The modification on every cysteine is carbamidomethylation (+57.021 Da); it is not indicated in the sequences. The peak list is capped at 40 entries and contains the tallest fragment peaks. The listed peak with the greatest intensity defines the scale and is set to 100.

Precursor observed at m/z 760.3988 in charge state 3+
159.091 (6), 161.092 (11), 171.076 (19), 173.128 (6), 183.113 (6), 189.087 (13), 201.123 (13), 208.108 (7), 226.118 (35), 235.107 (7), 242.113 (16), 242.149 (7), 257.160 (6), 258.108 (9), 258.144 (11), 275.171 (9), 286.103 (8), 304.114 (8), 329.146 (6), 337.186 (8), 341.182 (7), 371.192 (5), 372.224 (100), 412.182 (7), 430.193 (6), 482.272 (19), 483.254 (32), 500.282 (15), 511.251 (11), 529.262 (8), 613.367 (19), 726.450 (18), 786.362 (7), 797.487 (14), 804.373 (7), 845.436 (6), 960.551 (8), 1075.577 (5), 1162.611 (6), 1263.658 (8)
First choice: not identified

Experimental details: The enzyme used for digestion was trypsin. Run on Q Exactive, fragmented with HCD.